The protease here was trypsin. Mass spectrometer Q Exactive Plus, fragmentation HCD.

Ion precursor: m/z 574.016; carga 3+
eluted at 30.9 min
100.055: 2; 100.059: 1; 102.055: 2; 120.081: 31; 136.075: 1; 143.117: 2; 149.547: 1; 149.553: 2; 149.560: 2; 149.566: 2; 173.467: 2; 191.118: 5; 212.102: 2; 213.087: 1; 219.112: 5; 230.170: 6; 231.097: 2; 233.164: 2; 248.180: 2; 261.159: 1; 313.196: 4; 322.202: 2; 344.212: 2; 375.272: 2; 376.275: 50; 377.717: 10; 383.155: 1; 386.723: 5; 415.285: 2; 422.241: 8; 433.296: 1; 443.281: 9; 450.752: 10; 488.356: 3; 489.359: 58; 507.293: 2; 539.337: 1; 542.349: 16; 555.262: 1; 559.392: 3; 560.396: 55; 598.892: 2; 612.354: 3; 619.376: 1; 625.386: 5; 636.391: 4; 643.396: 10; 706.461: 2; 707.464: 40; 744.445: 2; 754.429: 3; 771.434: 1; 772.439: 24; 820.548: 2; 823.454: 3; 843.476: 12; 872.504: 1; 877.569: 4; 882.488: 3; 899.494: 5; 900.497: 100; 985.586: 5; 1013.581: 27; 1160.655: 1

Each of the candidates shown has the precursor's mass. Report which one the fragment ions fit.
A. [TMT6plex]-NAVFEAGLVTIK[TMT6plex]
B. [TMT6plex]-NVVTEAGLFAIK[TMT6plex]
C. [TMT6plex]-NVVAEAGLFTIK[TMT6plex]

B = [TMT6plex]-NVVTEAGLFAIK[TMT6plex]. Matched b and y ions by option: 3 for A, 15 for B and 5 for C.

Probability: 0.99
Fragment ions:
102.055 → immonium E
120.081 → immonium F
191.118 → internal FA-CO
213.087 → internal TE-H2O
219.112 → internal FA
230.170 → cleaved tag
231.097 → internal TE
233.164 → internal LF-CO
261.159 → internal LF
344.212 → b(1)
376.275 → y(1)
415.285 → a(2)
443.281 → b(2)
489.359 → y(2)
542.349 → b(3)
560.396 → y(3)
625.386 → b(4)-H2O
643.396 → b(4)
707.464 → y(4)
744.445 → a(5)
754.429 → b(5)-H2O
772.439 → b(5)
820.548 → y(5)
843.476 → b(6)
872.504 → a(7)
877.569 → y(6)
882.488 → b(7)-H2O
900.497 → b(7)
985.586 → a(8)
1013.581 → b(8)
1160.655 → b(9)